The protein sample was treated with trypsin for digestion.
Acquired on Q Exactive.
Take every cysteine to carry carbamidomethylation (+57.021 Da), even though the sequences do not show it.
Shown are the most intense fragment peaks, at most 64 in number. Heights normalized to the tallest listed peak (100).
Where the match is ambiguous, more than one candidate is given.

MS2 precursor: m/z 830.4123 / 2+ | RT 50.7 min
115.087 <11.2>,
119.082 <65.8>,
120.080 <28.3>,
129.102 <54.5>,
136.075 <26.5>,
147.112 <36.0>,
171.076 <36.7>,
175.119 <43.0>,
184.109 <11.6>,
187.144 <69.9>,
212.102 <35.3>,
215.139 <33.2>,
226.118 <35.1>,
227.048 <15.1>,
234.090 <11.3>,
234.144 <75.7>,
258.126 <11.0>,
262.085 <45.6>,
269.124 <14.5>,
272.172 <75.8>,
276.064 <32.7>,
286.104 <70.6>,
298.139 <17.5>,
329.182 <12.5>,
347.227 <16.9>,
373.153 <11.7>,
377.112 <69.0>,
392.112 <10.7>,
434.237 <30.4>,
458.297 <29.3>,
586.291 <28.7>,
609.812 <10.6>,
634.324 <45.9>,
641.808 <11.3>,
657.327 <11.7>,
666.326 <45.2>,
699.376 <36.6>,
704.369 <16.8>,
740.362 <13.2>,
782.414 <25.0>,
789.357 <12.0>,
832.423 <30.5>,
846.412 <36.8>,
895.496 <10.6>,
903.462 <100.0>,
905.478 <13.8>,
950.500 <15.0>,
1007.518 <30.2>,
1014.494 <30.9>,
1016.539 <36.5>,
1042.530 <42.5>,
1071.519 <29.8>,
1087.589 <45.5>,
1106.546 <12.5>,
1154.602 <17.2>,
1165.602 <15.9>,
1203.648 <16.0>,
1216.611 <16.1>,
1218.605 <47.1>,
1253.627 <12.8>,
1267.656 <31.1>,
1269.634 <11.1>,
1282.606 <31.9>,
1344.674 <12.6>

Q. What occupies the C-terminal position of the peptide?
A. R = arginine.

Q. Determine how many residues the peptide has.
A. Its length is 16 residues.

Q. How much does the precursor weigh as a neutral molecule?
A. 1658.810 Da = 2 × (m/z − 1.00728).

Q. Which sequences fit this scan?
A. DTVQEALAQNGVTASR (confidence 90%)

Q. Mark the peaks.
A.
| m/z | ion |
|---|---|
| 175.119 | y1 |
| 298.139 | b3-H2O |
| 434.237 | y4 |
| 704.369 | y7 |
| 832.423 | y8 |
| 903.462 | y9 |
| 1016.539 | y10 |
| 1087.589 | y11 |
| 1216.611 | y12 |
| 1344.674 | y13 |
Likely interfering peptide: TCDPNGPLM[Oxidation]M[Oxidation]YISK, charge 2, m/z 829.86; its peaks: y1 147.112, y2 234.144, b2 262.085, y3 347.227, b3 377.112, y5 657.327, y8 1014.494, y9 1071.519, y11 1282.606